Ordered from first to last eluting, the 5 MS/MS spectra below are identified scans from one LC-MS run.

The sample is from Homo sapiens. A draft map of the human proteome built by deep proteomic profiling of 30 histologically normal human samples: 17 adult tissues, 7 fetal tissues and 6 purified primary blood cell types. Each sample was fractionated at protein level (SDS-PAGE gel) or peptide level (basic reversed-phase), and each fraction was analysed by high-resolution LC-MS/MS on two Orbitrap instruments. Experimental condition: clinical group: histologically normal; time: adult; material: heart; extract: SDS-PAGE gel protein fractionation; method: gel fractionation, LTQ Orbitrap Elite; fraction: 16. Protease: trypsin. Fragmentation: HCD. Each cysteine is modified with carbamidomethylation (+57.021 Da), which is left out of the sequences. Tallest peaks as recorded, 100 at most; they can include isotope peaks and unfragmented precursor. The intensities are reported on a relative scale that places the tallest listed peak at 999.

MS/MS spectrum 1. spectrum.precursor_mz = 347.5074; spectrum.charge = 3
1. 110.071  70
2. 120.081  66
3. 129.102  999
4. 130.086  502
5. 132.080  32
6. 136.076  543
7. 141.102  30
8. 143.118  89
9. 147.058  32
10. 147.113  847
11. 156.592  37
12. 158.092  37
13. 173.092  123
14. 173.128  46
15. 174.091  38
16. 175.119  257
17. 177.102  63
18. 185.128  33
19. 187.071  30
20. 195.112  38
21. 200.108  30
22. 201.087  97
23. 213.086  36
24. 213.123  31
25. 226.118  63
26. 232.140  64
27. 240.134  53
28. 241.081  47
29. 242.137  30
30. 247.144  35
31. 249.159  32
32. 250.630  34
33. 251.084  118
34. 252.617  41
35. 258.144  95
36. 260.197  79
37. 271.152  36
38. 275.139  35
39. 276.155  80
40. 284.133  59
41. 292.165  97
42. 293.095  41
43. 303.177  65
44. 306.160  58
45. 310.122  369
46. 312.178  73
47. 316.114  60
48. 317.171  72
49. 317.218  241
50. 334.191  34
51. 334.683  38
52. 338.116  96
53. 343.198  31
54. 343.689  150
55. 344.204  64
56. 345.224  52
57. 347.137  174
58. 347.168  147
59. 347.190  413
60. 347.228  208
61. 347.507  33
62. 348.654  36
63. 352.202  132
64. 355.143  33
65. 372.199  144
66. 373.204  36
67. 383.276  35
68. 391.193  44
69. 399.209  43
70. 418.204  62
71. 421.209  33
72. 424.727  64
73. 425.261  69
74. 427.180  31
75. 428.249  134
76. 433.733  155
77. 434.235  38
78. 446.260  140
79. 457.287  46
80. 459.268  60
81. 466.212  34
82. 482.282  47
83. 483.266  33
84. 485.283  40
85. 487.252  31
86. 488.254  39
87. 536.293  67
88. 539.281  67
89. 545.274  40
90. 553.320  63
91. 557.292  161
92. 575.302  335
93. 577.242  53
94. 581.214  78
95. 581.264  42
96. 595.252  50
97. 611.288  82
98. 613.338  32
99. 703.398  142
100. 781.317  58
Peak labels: y1 +K (147.113), y2 +L (260.197), y3 +G (317.218), y4 +E (446.260), y5 +E (575.302), y6 +K (703.398), y6(2+) (352.202), y7(2+) +Y (433.733), b2 +(carb)-MY (338.116), b3 +K (466.212), b4 +E (595.252), b6 +EG (781.317), y1-H2O (129.102), y1-NH3 (130.086), y4-H2O (428.249), y5-H2O (557.292), y6-H2O(2+) (343.198), y6-NH3(2+) (343.689), y7-H2O(2+) (424.727), b4-H2O (577.242), a1 (147.058), a2 (310.122), precursor(3+) (347.507), internal-EG (187.071), internal-KE-H2O (240.134), internal-KE (258.144), internal-YK (292.165), internal-EEG (316.114), internal-YKE (421.209), immonium Y (136.076), y7(2+) 13C (434.235)
Call: (carb)-MYKEEGLK
Conf.: 99%

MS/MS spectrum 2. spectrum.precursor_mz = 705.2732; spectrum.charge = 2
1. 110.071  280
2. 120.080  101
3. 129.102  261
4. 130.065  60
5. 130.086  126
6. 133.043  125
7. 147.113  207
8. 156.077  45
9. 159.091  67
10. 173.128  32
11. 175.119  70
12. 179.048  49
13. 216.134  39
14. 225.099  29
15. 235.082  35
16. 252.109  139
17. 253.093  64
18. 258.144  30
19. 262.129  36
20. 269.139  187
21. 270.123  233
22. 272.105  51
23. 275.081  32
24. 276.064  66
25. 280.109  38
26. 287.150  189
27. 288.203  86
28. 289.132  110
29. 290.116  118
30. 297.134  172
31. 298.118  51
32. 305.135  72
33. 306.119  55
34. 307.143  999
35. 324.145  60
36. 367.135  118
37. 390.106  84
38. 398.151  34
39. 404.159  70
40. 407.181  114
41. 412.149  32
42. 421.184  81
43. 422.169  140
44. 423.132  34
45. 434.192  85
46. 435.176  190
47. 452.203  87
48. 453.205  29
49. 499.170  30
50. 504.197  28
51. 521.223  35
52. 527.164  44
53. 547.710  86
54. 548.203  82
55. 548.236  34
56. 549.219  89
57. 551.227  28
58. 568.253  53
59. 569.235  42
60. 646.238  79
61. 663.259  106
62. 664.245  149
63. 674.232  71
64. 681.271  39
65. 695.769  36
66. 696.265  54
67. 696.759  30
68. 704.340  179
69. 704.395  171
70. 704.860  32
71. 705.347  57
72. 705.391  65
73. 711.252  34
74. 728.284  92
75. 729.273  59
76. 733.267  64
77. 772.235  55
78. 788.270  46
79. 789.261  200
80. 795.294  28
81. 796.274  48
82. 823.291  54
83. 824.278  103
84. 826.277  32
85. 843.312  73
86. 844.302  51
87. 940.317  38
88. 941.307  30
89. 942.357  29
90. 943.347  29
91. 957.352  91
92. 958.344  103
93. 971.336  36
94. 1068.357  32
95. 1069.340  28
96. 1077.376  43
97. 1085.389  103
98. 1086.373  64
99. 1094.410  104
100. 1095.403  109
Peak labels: y1 +K (147.113), y2 +C (307.143), y3 +N(deam) (422.169), y4 +F (569.235), y5 +C (729.273), y6 +D (844.302), y7 +N (958.344), y8 +H (1095.403), y8(2+) (548.203), b3 +QWH (452.203), b5 +ND (681.271), y1-H2O (129.102), y1-NH3 (130.086), y2-H2O (289.132), y2-NH3 (290.116), y3-H2O (404.159), y4-H2O (551.227), y6-H2O (826.277), y7-H2O (940.317), y7-NH3 (941.307), y8-H2O (1077.376), b2-H2O (297.134), b2-NH3 (298.118), b3-H2O (434.192), b3-NH3 (435.176), b4-H2O (548.236), b4-NH3 (549.219), b5-H2O (663.259), b5-NH3 (664.245), b6-H2O (823.291), b6-NH3 (824.278), b6-H2O(2+) (412.149), b7-NH3 (971.336), b8-H2O (1085.389), b8-NH3 (1086.373), a2 (287.150), precursor-H2O(2+) (696.265), internal-HN (252.109), internal-DC (276.064), internal-WH (324.145), internal-HND (367.135), internal-NDC (390.106), internal-DCF (423.132), internal-HNDC (527.164), immonium H (110.071), immonium F (120.080), immonium C(cam) (133.043), immonium W (159.091), b3 13C (453.205)
Call: QWHNDCFN(deam)CK
Conf.: 98%

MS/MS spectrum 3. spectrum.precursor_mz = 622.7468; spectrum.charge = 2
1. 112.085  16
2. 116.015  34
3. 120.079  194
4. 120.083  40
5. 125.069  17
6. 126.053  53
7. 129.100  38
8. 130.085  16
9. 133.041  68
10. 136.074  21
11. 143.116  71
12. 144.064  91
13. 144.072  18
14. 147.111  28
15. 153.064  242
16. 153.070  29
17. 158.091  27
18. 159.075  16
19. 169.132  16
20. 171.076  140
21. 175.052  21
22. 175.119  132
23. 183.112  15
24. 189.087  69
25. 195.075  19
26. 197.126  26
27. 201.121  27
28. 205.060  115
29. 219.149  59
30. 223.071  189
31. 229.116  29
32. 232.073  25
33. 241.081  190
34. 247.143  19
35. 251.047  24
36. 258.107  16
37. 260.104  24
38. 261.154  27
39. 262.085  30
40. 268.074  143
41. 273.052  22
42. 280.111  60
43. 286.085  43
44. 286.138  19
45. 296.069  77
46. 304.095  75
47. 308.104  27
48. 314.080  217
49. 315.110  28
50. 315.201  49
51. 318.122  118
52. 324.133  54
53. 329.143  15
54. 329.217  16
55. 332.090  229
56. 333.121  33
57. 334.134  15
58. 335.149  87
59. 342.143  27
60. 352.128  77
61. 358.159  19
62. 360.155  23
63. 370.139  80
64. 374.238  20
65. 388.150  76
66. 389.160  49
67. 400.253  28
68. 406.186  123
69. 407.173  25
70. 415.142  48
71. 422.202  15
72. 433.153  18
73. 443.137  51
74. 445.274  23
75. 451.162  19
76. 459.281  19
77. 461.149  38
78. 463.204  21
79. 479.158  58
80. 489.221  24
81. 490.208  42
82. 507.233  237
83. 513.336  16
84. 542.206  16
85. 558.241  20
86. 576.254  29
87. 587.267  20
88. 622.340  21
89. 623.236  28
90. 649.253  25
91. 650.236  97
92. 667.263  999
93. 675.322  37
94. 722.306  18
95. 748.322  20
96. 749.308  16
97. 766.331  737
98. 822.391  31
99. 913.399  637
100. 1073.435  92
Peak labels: y1 +R (175.119), y2 +C (335.149), y3 +A (406.186), y4 +T (507.233), y5 +C (667.263), y5(2+) (334.134), y6 +V (766.331), y7 +F (913.399), y8 +C (1073.435), b2 +(ac)-EC (332.090), b3 +F (479.158), y1-NH3 (158.091), y2-NH3 (318.122), y3-NH3 (389.160), y4-H2O (489.221), y4-NH3 (490.208), y5-H2O (649.253), y5-NH3 (650.236), y6-H2O (748.322), y6-NH3 (749.308), b2-H2O (314.080), b3-H2O (461.149), a1 (144.064), a2 (304.095), a3 (451.162), internal-FV-CO (219.149), internal-AC (232.073), internal-FV (247.143), internal-VC (260.104), internal-CT (262.085), internal-CF-CO (280.111), internal-CF (308.104), internal-CTA-H2O (315.110), internal-CTA (333.121), internal-CFV (407.173), immonium R-NH3 (112.085), immonium F (120.079), immonium C(cam) (133.041)
Call: (ac)-ECFVCTACR
Conf.: 99%

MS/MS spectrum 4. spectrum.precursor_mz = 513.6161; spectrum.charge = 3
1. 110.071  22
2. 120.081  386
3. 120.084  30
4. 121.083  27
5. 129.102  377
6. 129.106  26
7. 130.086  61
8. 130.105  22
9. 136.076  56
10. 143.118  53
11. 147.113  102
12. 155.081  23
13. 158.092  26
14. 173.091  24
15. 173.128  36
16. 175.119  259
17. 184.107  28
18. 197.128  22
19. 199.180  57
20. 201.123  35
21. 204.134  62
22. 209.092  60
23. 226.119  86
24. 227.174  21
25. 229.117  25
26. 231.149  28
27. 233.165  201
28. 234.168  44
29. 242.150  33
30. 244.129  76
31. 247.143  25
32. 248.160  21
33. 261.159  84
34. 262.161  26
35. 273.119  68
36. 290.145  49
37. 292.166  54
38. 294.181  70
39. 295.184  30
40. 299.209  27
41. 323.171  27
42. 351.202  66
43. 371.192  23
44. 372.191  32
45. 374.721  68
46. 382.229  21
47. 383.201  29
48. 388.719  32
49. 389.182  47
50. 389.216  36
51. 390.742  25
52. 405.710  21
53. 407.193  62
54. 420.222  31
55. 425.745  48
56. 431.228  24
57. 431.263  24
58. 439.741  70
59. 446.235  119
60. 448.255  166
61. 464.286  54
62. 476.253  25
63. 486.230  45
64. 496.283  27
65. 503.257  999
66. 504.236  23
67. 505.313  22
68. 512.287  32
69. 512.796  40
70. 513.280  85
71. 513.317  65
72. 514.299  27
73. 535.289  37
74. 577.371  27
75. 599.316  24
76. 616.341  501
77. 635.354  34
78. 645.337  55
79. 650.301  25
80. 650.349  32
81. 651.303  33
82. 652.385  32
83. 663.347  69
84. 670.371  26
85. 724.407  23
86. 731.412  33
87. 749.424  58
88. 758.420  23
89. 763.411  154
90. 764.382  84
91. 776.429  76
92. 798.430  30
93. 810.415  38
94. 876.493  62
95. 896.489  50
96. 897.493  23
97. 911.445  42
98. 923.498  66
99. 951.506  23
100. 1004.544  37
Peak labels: y1 +R (175.119), y2 +D (290.145), y3 +V (389.216), y4 +G (446.235), y5 +G (503.257), y6 +L (616.341), y7 +F (763.411), y8 +L (876.493), y9 +Q (1004.544), b2 +DK (244.129), b3 +Y (407.193), b4 +K (535.289), b5 +Q (663.347), b6 +L (776.429), b6(2+) (388.719), b7 +F (923.498), y1-NH3 (158.092), y2-NH3 (273.119), y3-NH3 (372.191), y5-NH3 (486.230), y6-NH3 (599.316), b2-H2O (226.119), b3-H2O (389.182), b5-H2O (645.337), b5-H2O(2+) (323.171), b6-H2O (758.420), a5 (635.354), internal-LF-CO (233.165), internal-QL (242.150), internal-LF (261.159), internal-KY (292.166), internal-YKQ (420.222), internal-LFLG (431.263), immonium F (120.081), immonium Y (136.076), immonium F 13C (121.083), internal-LF-CO 13C (234.168), internal-LF 13C (262.161)
Call: DKYKQLFLGGVDR
Conf.: 99%

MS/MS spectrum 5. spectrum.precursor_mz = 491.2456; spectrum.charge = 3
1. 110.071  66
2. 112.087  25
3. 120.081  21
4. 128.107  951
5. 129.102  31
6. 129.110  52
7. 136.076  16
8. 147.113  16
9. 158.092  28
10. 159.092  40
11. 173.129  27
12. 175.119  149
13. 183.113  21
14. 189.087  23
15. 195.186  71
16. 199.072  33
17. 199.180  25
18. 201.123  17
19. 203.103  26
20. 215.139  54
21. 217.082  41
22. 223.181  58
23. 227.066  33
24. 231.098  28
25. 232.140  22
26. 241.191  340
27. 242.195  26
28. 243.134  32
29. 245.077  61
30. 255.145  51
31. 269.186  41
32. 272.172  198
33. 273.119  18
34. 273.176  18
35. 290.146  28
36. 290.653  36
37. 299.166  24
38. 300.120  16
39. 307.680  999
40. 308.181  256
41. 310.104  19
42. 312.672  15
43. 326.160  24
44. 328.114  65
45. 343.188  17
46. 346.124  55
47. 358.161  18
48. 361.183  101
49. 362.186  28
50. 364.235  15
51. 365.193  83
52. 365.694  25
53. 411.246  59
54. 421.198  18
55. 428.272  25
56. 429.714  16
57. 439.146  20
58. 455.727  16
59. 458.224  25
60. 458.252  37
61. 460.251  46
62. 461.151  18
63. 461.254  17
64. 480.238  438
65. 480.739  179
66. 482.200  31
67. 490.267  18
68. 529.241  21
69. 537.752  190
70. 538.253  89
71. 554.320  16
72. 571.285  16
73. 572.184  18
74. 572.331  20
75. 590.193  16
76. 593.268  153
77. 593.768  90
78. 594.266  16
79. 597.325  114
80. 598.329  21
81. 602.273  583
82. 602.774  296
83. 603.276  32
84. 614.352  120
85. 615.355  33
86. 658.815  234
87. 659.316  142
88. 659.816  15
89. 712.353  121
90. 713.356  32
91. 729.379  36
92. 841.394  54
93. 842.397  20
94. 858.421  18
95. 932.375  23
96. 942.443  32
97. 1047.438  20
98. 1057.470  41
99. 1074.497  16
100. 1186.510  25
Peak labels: y1 +R (175.119), y2 +P (272.172), y3 +R (428.272), y4 +W (614.352), y4(2+) (307.680), y5 +D (729.379), y5(2+) (365.193), y6 +E (858.421), y6(2+) (429.714), y7(2+) +T (480.238), y8 +D (1074.497), y8(2+) (537.752), y9(2+) +E (602.273), y10(2+) +I (658.815), b2 +(ac)-LI (269.186), y1-NH3 (158.092), y2-NH3 (255.145), y3-NH3 (411.246), y4-NH3 (597.325), y4-NH3(2+) (299.166), y5-NH3 (712.353), y6-NH3 (841.394), y6-NH3(2+) (421.198), y7-NH3 (942.443), y8-NH3 (1057.470), y8-NH3(2+) (529.241), y9-NH3 (1186.510), y9-H2O(2+) (593.268), a1 (128.107), a2 (241.191), internal-DT-CO (189.087), internal-DT-H2O (199.072), internal-TE-CO (203.103), internal-IE-CO (215.139), internal-DT (217.082), internal-ED-H2O (227.066), internal-TE (231.098), internal-IE (243.134), internal-ED (245.077), internal-EDT-H2O (328.114), internal-WR (343.188), internal-EDT (346.124), internal-IED (358.161), internal-DTED (461.151), immonium R-NH3 (112.087), immonium W (159.092), a1 13C (129.110), a2 13C (242.195), y2 13C (273.176), y4(2+) 13C (308.181), y5(2+) 13C (365.694), y7(2+) 13C (480.739), y8(2+) 13C (538.253), y9-H2O(2+) 13C (593.768), y9-H2O(2+) 13C2 (594.266), y4-NH3 13C (598.329), y9(2+) 13C (602.774), y9(2+) 13C2 (603.276), y4 13C (615.355), y10(2+) 13C (659.316), y10(2+) 13C2 (659.816), y5-NH3 13C (713.356), y6-NH3 13C (842.397)
Call: (ac)-LIEDTEDWRPR
Conf.: 99%